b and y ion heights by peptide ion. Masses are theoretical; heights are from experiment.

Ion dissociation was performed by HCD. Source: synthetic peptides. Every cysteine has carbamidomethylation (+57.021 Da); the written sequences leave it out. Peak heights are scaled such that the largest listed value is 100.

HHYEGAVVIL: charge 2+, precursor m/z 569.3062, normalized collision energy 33
132.1019 6 y1
245.1860 23 y2
275.1251 22 b2
312.6299 2 b5^2
348.1484 12 b6^2
397.6826 10 b7^2
438.1884 6 b3
447.2169 2 b8^2
567.2310 4 b4
624.2525 4 b5
695.2896 51 b6
794.3580 100 b7
893.4265 63 b8
1006.5105 3 b9

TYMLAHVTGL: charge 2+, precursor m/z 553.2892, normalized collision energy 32
132.1019 19 y1
189.1234 24 y2
265.1183 100 b2
290.1711 7 y3
359.1731 1 b6^2
389.2395 4 y4
396.1588 14 b3
509.2428 3 b4
526.2984 41 y5
580.2800 2 b5
597.3355 31 y6
710.4196 32 y7
717.3389 13 b6
816.4073 11 b7
841.4600 77 y8
917.4550 5 b8
974.4764 5 b9
1004.5234 6 y9

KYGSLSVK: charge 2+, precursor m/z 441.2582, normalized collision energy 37
147.1128 100 y1
246.1812 41 y2
292.1656 7 b2
333.2133 51 y3
349.1870 2 b3
436.2191 8 b4
446.2973 10 y4
533.3293 7 y5
549.3031 12 b5
590.3508 50 y6
636.3351 15 b6
735.4036 7 b7
753.4141 42 y7

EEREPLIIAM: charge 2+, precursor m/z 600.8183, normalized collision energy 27
150.0583 21 y1
221.0954 40 y2
334.1795 8 y3
377.6901 4 b6^2
434.2322 19 b7^2
490.7742 22 b8^2
526.2928 10 b9^2
754.3730 24 b6
867.4570 100 b7
980.5411 64 b8
1051.5782 13 b9

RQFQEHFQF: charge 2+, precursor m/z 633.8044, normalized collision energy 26
166.0863 3 y1
294.1448 11 y2
413.7014 23 b6^2
441.2133 6 y3
487.2356 30 b7^2
551.2649 100 b8^2
578.2722 8 y4
689.3365 13 b5
826.3954 36 b6
973.4639 32 b7

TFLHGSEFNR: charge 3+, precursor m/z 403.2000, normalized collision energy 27
175.1190 5 y1
218.6188 2 y3^2
249.1234 6 b2
250.1368 1 b4^2
289.1619 7 y2
355.1668 1 y6^2
423.6963 100 y7^2
436.2303 17 y3
480.2383 38 y8^2
553.7725 31 y9^2
565.2729 7 y4
643.3198 2 b6
652.3049 9 y5
709.3264 71 y6
772.3624 1 b7
846.3853 11 y7

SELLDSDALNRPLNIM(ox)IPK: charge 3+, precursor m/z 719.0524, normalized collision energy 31
147.1128 5 y1
217.0819 88 b2
244.1656 44 y2
330.1660 57 b3
357.2496 6 y3
443.2500 4 b4
504.2850 3 y4
558.2770 2 b5
606.3501 5 y10^2
617.3691 1 y5
662.8921 7 y11^2
698.4106 14 y12^2
755.9241 10 y13^2
799.4402 34 y14^2
856.9536 100 y15^2
913.4957 66 y16^2
941.5488 3 y8
970.0377 39 y17^2

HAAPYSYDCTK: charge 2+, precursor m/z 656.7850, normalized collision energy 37
147.1128 7 y1
209.1033 100 b2
248.1605 9 y2
280.1404 21 b3
314.1479 1 b6^2
408.1911 28 y3
517.2184 1 y8^2
523.2181 19 y4
540.2565 3 b5
686.2814 10 y5
773.3134 21 y6
905.3788 4 b8
936.3768 8 y7
1033.4296 35 y8
1104.4667 15 y9
1175.5038 7 y10

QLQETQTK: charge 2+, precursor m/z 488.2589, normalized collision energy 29
147.1128 93 y1
242.1499 54 b2
424.2296 95 y7^2
477.2667 98 y4
606.3093 100 y5
734.3679 63 y6